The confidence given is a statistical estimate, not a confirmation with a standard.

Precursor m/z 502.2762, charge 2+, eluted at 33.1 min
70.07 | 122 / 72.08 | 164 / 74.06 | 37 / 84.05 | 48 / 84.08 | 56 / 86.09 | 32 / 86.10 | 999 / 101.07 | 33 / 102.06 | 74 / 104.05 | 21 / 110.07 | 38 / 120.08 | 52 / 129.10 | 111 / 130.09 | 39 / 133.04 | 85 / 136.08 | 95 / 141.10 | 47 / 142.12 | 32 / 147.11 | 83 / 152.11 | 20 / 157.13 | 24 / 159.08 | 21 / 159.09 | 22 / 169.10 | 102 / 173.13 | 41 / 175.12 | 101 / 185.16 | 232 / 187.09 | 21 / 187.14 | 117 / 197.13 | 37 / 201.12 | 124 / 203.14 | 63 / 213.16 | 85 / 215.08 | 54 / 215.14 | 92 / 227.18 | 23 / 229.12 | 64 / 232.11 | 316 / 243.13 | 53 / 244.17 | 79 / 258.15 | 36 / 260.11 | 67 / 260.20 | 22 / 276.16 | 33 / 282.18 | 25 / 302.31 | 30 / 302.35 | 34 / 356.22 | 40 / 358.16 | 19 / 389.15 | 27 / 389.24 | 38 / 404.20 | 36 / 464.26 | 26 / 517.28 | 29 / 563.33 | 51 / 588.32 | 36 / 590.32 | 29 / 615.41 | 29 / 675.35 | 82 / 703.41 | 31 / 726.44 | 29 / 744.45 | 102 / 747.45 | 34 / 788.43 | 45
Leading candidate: C(cam)VEILLEK
ID confidence: about even, 50%
Alternative assignments: C(cam)VELLLEK (about even, 50%)
Leucine and isoleucine cannot be told apart here.
Precursor neutral mass: 1002.538 Da
What each peak is for the first candidate: 147.11 (y1) | 276.16 (y2) | 389.24 (y3) | 615.41 (y5) | 744.45 (y6) | 260.11 (b2) | 389.15 (b3) | 129.10 (y1-H2O) | 130.09 (y1-NH3) | 258.15 (y2-H2O) | 726.44 (y6-H2O) | 133.04 (a1) | 232.11 (a2) | 201.12 (VE-CO internal) | 215.14 (EI-CO internal) | 227.18 (IL internal) | 229.12 (VE internal) | 243.13 (EI internal) | 356.22 (EIL internal) | 72.08 (imm V) | 84.05 (imm E-H2O) | 84.08 (imm K-NH3) | 86.10 (imm L/I) | 102.06 (imm E)

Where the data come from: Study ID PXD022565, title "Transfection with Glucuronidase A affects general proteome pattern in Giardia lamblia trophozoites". Sampled organism(s): Giardia duodenalis assemblage B. Recorded for this sample: strain: WBC6; material: trophozoites; genotype: wild type (untransfected); medium: modified TYI-S-33. Proteolytic enzyme: trypsin. Measured on Q Exactive HF (HCD).